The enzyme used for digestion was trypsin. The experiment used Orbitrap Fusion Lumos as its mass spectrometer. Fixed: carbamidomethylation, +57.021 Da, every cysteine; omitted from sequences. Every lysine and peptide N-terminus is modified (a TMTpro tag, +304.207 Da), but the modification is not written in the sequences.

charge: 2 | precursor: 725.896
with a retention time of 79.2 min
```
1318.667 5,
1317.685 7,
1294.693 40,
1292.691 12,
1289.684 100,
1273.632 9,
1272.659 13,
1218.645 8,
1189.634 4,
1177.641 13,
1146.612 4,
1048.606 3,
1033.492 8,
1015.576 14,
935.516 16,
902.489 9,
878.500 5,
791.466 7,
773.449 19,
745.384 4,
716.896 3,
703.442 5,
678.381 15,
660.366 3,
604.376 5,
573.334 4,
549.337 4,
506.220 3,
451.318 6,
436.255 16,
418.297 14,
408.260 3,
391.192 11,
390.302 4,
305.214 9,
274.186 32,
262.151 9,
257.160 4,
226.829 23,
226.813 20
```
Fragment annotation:
| m/z | ion |
|---|---|
| 262.151 | y2 +SR |
| 391.192 | y3 +E |
| 506.220 | y4 +D |
| 1033.492 | y8 |
| 418.297 | b1 +L |
| 604.376 | b2 +W |
| 703.442 | b3 +V |
| 1189.634 | b7 |
| 390.302 | a1 |
| 716.896 | p-H2O++ |
| 305.214 | cleaved tag |
Putative IDs:
1. LWVLEDESR - very likely, 90%
Molecular formula: C59[13C]7H104N14[15N]2O20 | Monoisotopic mass: 1449.7788 Da | Intensity explained: 15% | Bond coverage: 6 of 8 | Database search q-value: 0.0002 | Measured neutral mass: 1449.777 Da | Order not shown by the fragments: L4-E5, S8-R9
Likely interfering peptide: MIELSGLEVR, 2+, precursor 725.92. Ions: y2 274.186, b2 549.337, y5 573.334, y6 660.366, b3 678.381, y7 773.449, b4 791.466, b5 878.500, y8 902.489, b6 935.516, y9 1015.576, b7 1048.606, b8 1177.641